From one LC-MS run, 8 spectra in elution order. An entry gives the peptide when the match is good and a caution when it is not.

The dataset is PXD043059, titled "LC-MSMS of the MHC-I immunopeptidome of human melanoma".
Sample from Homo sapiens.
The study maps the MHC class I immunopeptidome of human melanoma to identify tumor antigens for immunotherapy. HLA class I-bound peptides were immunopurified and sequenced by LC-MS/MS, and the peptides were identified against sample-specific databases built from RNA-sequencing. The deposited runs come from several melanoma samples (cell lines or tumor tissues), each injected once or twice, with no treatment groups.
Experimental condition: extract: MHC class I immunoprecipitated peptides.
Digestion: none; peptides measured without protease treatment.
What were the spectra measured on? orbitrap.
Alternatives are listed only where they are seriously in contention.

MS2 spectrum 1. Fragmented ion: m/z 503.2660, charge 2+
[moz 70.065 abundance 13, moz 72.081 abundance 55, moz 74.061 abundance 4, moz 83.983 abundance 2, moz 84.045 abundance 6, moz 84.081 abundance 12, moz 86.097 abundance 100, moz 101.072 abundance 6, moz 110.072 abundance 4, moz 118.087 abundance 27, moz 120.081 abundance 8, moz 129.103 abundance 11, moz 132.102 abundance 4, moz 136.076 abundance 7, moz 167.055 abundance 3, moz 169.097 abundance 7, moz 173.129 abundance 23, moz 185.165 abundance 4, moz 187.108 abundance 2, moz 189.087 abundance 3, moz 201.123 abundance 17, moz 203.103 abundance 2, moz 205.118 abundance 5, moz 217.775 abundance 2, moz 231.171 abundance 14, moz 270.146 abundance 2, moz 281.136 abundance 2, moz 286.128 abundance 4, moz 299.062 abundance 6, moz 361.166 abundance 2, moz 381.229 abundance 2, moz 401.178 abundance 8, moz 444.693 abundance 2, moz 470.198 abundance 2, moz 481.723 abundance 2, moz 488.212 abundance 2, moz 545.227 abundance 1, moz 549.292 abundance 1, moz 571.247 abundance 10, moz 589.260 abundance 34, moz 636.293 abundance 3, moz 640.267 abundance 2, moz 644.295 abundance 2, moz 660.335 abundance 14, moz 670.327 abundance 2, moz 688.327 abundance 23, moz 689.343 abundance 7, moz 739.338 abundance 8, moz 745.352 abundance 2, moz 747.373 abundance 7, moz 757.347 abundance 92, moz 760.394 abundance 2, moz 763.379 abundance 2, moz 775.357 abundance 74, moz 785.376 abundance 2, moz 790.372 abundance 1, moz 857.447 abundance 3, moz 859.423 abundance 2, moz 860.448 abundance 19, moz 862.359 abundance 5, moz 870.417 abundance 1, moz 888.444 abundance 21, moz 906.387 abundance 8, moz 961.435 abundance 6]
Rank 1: REDSTVSLV
Chance of being right: 0.95
Next best: none in contention
Mass error: +3.6 ppm
Identified fragments: [(86.097, "immonium L/I"), (757.347, "b(7)-H2O"), (775.357, "b(7)"), (72.081, "immonium V"), (589.260, "b(5)"), (118.087, "y(1)"), (173.129, "internal TV-CO"), (688.327, "b(6)"), (888.444, "b(8)"), (860.448, "a(8)"), (201.123, "internal TV"), (660.335, "a(6)"), (231.171, "y(2)"), (571.247, "b(5)-H2O"), (401.178, "b(3)"), (169.097, "internal VS-H2O"), (84.045, "immonium E-H2O"), (74.061, "immonium T"), (286.128, "b(5)-H2O++"), (189.087, "internal ST"), (488.212, "b(4)"), (187.108, "internal VS"), (470.198, "b(4)-H2O")]

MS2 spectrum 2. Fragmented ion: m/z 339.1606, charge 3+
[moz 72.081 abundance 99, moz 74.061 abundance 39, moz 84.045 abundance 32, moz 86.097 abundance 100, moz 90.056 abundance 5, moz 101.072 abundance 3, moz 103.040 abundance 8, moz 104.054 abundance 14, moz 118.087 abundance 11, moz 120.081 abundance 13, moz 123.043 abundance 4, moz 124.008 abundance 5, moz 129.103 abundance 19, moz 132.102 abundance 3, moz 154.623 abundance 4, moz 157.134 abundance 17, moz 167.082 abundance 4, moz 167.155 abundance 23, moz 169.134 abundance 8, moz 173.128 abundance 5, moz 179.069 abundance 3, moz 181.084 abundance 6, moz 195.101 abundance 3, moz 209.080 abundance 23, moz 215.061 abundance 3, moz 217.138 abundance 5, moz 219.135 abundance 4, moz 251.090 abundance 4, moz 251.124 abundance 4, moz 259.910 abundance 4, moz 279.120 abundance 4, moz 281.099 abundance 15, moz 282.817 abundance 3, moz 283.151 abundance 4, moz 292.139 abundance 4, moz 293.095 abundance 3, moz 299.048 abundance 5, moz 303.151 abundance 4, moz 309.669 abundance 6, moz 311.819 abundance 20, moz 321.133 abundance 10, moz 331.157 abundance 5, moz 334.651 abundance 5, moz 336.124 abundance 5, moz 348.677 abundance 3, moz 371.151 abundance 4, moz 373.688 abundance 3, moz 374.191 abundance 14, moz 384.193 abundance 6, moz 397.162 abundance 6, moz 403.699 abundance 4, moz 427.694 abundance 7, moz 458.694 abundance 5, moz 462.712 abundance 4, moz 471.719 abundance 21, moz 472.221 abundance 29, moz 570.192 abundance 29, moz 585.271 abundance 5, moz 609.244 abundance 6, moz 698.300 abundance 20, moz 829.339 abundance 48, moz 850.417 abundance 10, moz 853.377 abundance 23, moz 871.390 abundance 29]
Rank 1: not identified

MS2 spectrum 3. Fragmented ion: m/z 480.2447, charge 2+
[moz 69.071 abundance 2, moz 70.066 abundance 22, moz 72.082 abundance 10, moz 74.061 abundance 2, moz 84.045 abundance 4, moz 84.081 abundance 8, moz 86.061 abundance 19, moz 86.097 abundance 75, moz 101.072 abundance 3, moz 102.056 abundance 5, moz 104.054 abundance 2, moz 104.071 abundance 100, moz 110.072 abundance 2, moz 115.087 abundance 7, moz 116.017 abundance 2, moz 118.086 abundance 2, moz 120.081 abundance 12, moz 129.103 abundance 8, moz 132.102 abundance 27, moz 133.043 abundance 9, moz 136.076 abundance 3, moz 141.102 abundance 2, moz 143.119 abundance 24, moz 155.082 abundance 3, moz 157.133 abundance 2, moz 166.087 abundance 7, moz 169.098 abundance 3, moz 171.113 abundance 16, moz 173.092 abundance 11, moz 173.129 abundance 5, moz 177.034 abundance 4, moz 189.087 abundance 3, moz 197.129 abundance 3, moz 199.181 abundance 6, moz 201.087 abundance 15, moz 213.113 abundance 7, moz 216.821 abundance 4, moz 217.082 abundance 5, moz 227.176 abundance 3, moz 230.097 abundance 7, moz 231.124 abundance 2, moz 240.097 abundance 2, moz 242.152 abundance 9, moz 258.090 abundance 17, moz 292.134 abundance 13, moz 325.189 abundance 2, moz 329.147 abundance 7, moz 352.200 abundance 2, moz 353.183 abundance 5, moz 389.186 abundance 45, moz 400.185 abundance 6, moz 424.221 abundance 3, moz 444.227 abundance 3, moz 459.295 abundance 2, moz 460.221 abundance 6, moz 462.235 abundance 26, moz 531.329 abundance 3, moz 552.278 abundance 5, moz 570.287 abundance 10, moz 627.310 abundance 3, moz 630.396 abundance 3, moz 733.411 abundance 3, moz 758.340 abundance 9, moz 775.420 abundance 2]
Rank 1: unknown

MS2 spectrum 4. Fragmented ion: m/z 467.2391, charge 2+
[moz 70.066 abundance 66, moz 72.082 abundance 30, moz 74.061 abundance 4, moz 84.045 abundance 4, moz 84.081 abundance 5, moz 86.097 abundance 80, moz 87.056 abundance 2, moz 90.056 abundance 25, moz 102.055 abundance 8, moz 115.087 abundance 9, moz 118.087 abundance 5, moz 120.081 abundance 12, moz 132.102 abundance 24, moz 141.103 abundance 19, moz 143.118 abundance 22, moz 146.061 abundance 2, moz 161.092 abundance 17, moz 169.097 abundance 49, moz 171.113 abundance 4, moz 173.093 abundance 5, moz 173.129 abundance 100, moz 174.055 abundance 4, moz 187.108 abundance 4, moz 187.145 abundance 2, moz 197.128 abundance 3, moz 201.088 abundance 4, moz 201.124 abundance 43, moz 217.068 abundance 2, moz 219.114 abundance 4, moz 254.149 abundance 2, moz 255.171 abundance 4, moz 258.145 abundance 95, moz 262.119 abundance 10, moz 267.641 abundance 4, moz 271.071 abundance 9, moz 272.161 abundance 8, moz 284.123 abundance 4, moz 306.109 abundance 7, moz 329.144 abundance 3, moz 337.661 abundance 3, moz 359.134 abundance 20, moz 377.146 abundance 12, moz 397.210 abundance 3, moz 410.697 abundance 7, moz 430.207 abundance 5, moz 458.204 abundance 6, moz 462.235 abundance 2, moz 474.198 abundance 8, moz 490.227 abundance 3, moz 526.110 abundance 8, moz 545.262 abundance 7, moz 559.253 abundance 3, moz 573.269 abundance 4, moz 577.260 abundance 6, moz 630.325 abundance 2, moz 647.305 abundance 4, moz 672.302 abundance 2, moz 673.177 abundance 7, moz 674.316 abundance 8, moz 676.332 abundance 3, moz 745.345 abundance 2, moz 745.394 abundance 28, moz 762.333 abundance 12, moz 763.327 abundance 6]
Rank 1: no peptide assigned

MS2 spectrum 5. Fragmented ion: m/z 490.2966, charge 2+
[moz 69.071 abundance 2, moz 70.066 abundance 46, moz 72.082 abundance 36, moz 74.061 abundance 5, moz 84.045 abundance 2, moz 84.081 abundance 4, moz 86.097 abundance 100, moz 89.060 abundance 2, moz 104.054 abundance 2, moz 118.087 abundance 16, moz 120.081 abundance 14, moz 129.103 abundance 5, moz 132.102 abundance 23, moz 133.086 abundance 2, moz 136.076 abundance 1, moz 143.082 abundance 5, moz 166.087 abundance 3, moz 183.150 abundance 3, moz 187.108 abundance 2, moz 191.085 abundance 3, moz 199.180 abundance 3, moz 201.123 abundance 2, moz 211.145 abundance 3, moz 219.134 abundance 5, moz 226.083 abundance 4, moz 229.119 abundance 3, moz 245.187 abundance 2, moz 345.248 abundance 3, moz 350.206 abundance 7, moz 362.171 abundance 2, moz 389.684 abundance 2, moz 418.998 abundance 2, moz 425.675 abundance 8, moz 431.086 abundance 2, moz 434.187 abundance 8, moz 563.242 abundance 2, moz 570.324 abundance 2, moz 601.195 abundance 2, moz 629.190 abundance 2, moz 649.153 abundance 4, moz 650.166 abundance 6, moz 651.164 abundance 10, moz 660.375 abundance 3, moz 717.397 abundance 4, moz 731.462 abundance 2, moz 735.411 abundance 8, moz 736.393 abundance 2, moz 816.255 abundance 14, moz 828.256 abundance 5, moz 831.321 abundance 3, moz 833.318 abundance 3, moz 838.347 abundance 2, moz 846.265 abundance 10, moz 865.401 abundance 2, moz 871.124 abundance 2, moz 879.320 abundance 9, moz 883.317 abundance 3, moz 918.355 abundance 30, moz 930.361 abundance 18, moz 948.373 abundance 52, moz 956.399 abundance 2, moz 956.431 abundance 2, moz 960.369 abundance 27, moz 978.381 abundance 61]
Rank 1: no reliable match

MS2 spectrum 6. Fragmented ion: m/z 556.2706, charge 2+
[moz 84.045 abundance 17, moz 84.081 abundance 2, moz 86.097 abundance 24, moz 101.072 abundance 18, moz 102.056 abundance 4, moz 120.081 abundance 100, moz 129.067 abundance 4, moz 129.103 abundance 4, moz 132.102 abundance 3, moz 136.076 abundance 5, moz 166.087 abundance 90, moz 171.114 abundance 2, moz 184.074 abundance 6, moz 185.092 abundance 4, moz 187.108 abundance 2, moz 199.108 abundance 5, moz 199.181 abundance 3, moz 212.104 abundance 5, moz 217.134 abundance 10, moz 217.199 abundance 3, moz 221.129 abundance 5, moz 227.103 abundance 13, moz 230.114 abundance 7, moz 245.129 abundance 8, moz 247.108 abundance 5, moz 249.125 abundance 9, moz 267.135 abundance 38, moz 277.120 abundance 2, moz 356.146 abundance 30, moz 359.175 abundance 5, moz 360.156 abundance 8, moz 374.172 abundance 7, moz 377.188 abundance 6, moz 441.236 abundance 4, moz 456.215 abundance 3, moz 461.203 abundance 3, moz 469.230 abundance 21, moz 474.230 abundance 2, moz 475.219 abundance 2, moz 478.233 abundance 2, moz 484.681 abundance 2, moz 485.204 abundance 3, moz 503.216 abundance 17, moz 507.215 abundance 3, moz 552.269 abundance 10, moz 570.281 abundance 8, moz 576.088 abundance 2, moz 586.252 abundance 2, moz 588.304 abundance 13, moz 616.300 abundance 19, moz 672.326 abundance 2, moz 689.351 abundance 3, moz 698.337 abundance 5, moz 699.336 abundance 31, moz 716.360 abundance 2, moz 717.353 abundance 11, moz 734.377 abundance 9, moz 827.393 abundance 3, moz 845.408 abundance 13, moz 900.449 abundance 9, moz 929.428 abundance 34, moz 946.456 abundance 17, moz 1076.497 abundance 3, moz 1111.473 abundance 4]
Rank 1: FPEELTQTF
Chance of being right: 0.95
Next best: none in contention
Mass error: +3.0 ppm
Identified fragments: [(120.081, "immonium F"), (166.087, "y(1)"), (267.135, "y(2)"), (929.428, "b(8)-NH3"), (699.336, "b(6)-H2O"), (356.146, "internal PEE"), (86.097, "immonium L/I"), (469.230, "internal PEEL"), (616.300, "b(5)"), (101.072, "immonium Q"), (503.216, "b(4)"), (84.045, "immonium E-H2O"), (946.456, "b(8)"), (588.304, "a(5)"), (845.408, "b(7)"), (227.103, "internal PE"), (717.353, "b(6)"), (217.134, "a(2)"), (249.125, "y(2)-H2O"), (245.129, "b(2)"), (570.281, "internal PEELT"), (230.114, "internal TQ"), (374.172, "b(3)"), (212.104, "internal TQ-H2O"), (199.108, "internal PE-CO"), (698.337, "internal PEELTQ"), (102.056, "immonium E"), (485.204, "b(4)-H2O"), (827.393, "b(7)-H2O"), (689.351, "a(6)"), (475.219, "a(4)"), (478.233, "y(4)-H2O")]

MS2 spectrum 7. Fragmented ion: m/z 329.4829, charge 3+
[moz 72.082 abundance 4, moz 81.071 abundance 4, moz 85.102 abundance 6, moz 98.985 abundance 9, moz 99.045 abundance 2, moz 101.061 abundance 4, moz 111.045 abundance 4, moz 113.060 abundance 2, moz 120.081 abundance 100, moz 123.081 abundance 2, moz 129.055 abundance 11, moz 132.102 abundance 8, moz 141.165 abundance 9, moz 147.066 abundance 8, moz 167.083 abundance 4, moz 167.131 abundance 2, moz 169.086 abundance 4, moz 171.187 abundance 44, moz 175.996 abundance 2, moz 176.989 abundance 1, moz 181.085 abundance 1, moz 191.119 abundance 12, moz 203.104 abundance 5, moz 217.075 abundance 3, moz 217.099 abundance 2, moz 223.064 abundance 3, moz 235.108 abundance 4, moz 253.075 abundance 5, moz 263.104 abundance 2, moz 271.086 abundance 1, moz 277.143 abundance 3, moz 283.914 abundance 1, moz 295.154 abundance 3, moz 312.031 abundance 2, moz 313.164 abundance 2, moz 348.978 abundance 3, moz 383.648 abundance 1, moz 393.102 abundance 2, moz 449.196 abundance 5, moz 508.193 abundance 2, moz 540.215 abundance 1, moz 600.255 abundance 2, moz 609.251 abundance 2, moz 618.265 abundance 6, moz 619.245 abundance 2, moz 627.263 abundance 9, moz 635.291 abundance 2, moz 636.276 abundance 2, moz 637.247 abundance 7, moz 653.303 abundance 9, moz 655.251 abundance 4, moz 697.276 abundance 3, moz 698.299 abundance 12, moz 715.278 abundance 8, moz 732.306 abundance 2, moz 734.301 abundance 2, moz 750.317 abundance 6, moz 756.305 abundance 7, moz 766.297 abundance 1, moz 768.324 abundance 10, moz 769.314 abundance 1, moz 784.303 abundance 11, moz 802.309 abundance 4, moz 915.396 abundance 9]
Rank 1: AFDAFCEAL
Chance of being right: 0.60
Next best: none in contention
Identified fragments: [(120.081, "immonium F"), (191.119, "a(2)"), (784.303, "b(7)"), (768.324, "y(7)"), (627.263, "a(6)"), (915.396, "y(8)"), (653.303, "y(6)"), (132.102, "y(1)"), (637.247, "b(6)-H2O"), (756.305, "a(7)"), (750.317, "y(7)-H2O"), (655.251, "b(6)"), (235.108, "internal FD-CO"), (635.291, "y(6)-H2O"), (263.104, "internal FD"), (766.297, "b(7)-H2O")]

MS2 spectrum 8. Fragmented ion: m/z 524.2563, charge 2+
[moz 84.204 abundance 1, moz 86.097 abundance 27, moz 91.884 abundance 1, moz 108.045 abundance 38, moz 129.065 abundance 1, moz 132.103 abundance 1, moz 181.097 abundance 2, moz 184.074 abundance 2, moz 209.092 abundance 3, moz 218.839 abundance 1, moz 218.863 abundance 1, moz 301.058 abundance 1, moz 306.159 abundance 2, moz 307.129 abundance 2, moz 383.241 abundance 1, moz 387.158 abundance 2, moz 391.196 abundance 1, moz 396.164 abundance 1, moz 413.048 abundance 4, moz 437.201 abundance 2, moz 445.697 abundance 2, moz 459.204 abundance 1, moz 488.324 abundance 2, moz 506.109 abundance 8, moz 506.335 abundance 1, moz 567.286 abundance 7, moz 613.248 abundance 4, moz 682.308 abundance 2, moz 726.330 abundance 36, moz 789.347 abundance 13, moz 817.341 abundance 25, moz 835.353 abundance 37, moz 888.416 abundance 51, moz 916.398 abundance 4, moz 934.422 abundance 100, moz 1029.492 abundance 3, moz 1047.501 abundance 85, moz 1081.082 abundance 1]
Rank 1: unidentified